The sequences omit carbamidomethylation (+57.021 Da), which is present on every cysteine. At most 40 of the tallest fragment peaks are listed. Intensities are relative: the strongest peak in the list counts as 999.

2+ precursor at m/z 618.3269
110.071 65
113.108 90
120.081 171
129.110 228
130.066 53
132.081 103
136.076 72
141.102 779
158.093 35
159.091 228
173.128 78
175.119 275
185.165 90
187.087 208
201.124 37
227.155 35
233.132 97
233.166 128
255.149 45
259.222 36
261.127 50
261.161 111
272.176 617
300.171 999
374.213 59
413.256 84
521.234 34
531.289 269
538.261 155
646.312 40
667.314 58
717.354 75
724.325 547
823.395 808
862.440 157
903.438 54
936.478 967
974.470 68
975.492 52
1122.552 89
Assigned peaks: 175.119 (y1 +R); 538.261 (y4 +YAE); 724.325 (y6 +GE); 823.395 (y7 +V); 936.478 (y8 +I); 1122.552 (y9 +W); 300.171 (b2 +IW); 413.256 (b3 +I); 158.093 (y1-NH3); 521.234 (y4-NH3); 272.176 (a2); 136.076 (imm(Y)); 159.091 (imm(W))
Best match: IWIVGEYAER (confident, 99%)
PTMs: none | Elemental formula: C58H86N14O16 | Calculated monoisotopic mass: 1234.6346 Da | Precursor mass error: +3.7 ppm | Explained intensity: 60% | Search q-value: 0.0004 | Cleavage: one end was not made by the enzyme | Order not shown by the fragments: G5-E6, Y7-E9

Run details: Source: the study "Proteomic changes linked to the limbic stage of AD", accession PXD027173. The biological source of the sample is Homo sapiens. The sample: material: brain tissue, entorhinal cortex; clinical group: Alzheimer's disease (Braak stage III-IV); extract: NAS-d3 chemical acetylation, unenriched peptides (global proteome and acetylome). enzyme=trypsin. The spectra come from Q Exactive HF, and fragmentation was by HCD.